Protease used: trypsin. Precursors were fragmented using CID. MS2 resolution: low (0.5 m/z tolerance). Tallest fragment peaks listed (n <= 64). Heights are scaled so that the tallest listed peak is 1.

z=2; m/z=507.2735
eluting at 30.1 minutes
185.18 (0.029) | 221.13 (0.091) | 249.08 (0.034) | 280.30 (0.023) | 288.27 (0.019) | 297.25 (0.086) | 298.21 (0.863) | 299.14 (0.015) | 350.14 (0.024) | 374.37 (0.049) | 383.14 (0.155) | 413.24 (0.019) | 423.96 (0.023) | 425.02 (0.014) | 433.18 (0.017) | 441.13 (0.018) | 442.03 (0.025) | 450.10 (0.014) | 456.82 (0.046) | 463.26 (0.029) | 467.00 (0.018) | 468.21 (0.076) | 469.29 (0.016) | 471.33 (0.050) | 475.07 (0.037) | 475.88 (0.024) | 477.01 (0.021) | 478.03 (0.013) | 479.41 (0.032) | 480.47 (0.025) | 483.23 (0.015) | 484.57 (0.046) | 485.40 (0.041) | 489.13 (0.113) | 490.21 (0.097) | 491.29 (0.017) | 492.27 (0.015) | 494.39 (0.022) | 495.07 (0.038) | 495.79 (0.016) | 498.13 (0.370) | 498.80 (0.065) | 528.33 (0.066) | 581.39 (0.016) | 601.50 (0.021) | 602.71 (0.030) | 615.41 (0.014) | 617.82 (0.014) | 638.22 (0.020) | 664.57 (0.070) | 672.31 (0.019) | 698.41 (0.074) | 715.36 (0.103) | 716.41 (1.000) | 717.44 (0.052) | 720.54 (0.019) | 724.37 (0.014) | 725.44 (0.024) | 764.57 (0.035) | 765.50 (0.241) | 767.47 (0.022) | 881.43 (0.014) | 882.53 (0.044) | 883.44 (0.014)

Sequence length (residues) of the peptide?
8 residues long.

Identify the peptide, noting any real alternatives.
TFTK[+8.0142]DDIR[+10.0083]
Estimated confidence: confident, 99%

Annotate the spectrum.
  185.18 y1
  221.13 a2
  249.08 b2
  280.30 y2-18
  298.21 y2
  350.14 b3
  383.14 y6^2+
  456.82 y7^2+
  498.13 prec-18^2+
  528.33 y4
  601.50 b5
  664.57 y5
  698.41 b6-18
  716.41 b6
  717.44 b6 isotope
  765.50 y6

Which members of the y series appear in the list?
y1, y2, y4, y5, y6 and y7.